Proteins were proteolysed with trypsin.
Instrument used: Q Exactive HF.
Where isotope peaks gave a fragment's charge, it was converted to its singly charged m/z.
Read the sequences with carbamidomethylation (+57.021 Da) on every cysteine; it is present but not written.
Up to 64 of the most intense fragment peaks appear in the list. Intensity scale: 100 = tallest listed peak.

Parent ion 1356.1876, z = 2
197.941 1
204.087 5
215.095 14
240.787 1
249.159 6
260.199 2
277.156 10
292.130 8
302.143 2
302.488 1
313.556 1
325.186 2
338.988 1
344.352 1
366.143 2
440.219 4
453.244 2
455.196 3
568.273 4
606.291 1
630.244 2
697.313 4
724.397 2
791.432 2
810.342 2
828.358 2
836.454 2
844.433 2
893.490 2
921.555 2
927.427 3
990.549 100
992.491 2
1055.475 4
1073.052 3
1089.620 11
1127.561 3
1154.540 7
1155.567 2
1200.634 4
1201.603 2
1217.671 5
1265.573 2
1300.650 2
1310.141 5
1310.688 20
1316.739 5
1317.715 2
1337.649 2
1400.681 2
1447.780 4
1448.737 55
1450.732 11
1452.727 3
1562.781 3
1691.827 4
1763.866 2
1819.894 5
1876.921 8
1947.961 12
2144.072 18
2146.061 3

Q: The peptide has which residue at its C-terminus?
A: Lysine (K).

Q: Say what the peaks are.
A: {"a2+": 249.159, "y2+": 260.199, "b2+": 277.156, "internal-YQ": 292.130, "internal-QPV": 325.186, "b3+": 440.219, "internal-PVAGGA": 453.244, "b4+": 568.273, "y14++": 724.397, "y9+": 893.490, "y10+": 990.549, "y11+": 1089.620, "y23-H2O++": 1127.561, "y12-NH3+": 1200.634, "y12+": 1217.671, "y13+": 1316.739, "y14+": 1447.780, "y15+": 1562.781, "y16+": 1691.827, "y18+": 1819.894, "y19+": 1876.921, "y20+": 1947.961, "y22+": 2144.072}

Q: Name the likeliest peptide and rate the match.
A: IYYQPVAGGAEDMVQVPGSTTSTVLK
Probability: 99%

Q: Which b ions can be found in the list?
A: b2, b3 and b4.

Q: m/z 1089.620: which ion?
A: Identity of m/z 1089.620: y11+ - the last 11 residues (VPGSTTSTVLK), charge 1+.